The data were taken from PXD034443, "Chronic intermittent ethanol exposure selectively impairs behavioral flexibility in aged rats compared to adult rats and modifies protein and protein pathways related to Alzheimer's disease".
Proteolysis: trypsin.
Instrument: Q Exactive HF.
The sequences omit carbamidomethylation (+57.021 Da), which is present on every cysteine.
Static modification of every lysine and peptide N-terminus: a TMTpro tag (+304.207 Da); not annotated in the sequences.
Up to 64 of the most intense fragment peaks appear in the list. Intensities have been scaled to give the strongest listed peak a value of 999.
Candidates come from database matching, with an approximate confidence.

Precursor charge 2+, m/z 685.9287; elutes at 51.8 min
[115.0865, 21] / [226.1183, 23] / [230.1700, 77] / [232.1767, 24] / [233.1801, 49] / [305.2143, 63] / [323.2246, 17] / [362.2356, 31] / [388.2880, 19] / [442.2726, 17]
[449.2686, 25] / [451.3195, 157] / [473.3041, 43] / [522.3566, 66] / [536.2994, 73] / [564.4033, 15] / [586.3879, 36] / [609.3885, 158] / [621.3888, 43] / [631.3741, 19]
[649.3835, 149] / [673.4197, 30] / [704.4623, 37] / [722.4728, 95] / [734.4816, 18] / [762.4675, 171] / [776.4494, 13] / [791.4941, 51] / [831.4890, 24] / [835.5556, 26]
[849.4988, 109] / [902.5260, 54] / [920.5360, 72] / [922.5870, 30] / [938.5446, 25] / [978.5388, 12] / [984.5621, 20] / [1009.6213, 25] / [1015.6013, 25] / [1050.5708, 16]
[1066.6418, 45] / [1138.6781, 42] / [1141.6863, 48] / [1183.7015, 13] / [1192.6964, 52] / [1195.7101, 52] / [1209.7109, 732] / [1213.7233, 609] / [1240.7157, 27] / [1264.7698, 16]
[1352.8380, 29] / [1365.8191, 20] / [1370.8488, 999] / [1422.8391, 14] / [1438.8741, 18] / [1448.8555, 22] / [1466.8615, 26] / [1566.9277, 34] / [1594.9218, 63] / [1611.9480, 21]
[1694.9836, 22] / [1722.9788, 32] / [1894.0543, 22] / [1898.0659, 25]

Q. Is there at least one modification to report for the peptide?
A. No.

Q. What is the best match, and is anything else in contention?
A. {"GSSLLSAK": "confident, 99%"}

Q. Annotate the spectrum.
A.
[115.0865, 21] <none> / [226.1183, 23] <none> / [230.1700, 77] <none> / [232.1767, 24] <none> / [233.1801, 49] <none> / [305.2143, 63] <intact tag> / [323.2246, 17] <none> / [362.2356, 31] <b1> / [388.2880, 19] <none> / [442.2726, 17] <none>
[449.2686, 25] <b2> / [451.3195, 157] <y1> / [473.3041, 43] <none> / [522.3566, 66] <y2> / [536.2994, 73] <b3> / [564.4033, 15] <none> / [586.3879, 36] <none> / [609.3885, 158] <y3> / [621.3888, 43] <a4> / [631.3741, 19] <b4-H2O>
[649.3835, 149] <b4> / [673.4197, 30] <none> / [704.4623, 37] <y4-H2O> / [722.4728, 95] <y4> / [734.4816, 18] <none> / [762.4675, 171] <b5> / [776.4494, 13] <none> / [791.4941, 51] <none> / [831.4890, 24] <b6-H2O> / [835.5556, 26] <y5>
[849.4988, 109] <b6> / [902.5260, 54] <b7-H2O> / [920.5360, 72] <b7> / [922.5870, 30] <y6> / [938.5446, 25] <none> / [978.5388, 12] <none> / [984.5621, 20] <none> / [1009.6213, 25] <y7> / [1015.6013, 25] <none> / [1050.5708, 16] <none>
[1066.6418, 45] <none> / [1138.6781, 42] <none> / [1141.6863, 48] <none> / [1183.7015, 13] <none> / [1192.6964, 52] <none> / [1195.7101, 52] <none> / [1209.7109, 732] <none> / [1213.7233, 609] <none> / [1240.7157, 27] <none> / [1264.7698, 16] <none>
[1352.8380, 29] <none> / [1365.8191, 20] <none> / [1370.8488, 999] <p> / [1422.8391, 14] <none> / [1438.8741, 18] <none> / [1448.8555, 22] <none> / [1466.8615, 26] <none> / [1566.9277, 34] <none> / [1594.9218, 63] <none> / [1611.9480, 21] <none>
[1694.9836, 22] <none> / [1722.9788, 32] <none> / [1894.0543, 22] <none> / [1898.0659, 25] <none>

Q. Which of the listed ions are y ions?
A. y1, y2, y3, y4, y5, y6 and y7.

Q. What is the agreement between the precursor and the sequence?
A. The m/z should be 685.9286 in theory, so the error is +0.2 ppm.

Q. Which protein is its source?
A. MAP7 domain-containing protein 2 (Map7d2, D4A4L4), residues 23 to 30.

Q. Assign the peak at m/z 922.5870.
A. The annotation at m/z 922.5870 is y6, which stands for the last 6 residues (SLLSAK), charge 1+.